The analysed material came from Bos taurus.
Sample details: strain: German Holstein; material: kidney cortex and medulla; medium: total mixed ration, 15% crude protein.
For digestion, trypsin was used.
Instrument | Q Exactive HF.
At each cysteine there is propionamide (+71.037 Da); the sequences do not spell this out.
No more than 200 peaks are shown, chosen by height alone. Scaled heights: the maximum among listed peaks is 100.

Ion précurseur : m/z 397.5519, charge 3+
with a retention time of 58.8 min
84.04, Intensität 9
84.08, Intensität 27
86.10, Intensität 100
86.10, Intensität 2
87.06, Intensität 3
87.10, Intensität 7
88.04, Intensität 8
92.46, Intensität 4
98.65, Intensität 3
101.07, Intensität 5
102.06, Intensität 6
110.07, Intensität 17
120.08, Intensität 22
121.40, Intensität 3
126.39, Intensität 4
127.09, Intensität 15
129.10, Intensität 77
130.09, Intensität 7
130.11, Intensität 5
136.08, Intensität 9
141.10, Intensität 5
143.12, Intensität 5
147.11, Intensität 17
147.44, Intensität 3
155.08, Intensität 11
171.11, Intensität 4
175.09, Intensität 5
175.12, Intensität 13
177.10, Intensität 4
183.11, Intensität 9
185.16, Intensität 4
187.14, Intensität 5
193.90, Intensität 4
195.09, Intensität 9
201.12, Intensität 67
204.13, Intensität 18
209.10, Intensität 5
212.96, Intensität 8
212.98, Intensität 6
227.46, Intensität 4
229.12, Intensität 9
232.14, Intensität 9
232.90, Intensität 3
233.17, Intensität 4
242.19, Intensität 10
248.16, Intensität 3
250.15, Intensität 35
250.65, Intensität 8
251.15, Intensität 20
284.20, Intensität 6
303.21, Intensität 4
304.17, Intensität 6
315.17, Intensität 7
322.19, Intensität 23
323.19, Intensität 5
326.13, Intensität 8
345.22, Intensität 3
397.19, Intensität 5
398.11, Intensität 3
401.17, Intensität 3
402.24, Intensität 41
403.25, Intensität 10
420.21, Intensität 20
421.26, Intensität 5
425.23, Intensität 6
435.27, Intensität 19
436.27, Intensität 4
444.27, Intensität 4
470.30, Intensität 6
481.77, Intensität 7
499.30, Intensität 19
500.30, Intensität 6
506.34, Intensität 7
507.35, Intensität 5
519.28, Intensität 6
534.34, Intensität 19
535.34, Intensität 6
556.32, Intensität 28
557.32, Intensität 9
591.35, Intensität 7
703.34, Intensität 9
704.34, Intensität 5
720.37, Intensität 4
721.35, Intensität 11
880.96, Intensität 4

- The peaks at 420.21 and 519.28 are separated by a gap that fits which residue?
  Gap of 99.07 observed, consistent with residue mass 99.07 for valine (V).

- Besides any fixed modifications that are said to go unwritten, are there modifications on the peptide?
  Yes, the peptide is modified: oxidation on W5.

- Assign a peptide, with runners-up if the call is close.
  DLLKW(ox)VSEGK
Probability: 90%

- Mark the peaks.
  84.04 = imm E-H2O; 84.08 = imm K-NH3; 86.10 = imm L/I; 87.10 = imm L/I M+1; 88.04 = a1; 102.06 = imm E; 129.10 = y1-H2O; 130.09 = y1-NH3; 130.11 = y1-H2O M+1; 147.11 = y1; 201.12 = a2; 204.13 = y2; 229.12 = b2; 315.17 = y3-H2O; 420.21 = y4; 425.23 = y7++; 470.30 = b4; 481.77 = y8++; 519.28 = y5; 703.34 = y6-H2O; 704.34 = y6-H2O M+1; 721.35 = y6